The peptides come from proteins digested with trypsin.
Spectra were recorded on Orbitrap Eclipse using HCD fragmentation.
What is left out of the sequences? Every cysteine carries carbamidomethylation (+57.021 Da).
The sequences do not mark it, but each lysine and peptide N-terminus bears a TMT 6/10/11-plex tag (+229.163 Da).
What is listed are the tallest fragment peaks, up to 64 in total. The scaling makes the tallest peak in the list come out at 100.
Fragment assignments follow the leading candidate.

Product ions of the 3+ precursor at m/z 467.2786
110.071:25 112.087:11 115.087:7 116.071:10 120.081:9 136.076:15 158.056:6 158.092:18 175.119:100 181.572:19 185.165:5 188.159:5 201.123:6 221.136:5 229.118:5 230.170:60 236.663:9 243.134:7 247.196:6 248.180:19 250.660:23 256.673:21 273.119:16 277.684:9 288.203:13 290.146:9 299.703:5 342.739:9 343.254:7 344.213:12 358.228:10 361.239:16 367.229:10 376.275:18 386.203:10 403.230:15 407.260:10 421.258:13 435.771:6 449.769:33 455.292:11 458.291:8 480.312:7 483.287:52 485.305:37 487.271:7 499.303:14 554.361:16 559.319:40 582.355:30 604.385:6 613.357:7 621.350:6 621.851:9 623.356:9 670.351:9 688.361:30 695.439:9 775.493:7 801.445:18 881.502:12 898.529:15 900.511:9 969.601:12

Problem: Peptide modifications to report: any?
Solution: None.

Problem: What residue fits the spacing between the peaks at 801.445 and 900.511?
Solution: The gap is 99.066, which matches valine (V), residue mass 99.068.

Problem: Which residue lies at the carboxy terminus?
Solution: Arginine, R.

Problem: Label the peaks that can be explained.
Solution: 175.119 = y1, 290.146 = y2, 403.230 = y3, 559.319 = y5, 688.361 = y6, 801.445 = y7, 900.511 = y8, 344.213 = b1, 250.660 = b2^2, 421.258 = b5^2, 898.529 = b6, 449.769 = b6^2, 499.303 = b7^2, 613.357 = b9^2, 158.092 = y1-NH3, 273.119 = y2-NH3, 386.203 = y3-NH3, 670.351 = y6-H2O, 483.287 = b2-NH3, 582.355 = b3-NH3, 695.439 = b4-NH3, 881.502 = b6-NH3, 201.123 = internal-ID-CO, 229.118 = internal-ID, 243.134 = internal-LE, 112.087 = imm R-NH3, 230.170 = intact tag

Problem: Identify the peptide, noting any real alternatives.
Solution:
1. NRVLEGVIDR (almost certain, 99%)

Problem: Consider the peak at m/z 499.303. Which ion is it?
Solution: m/z 499.303 is due to b7^2, that is, the first 7 residues (NRVLEGV), charge 2+.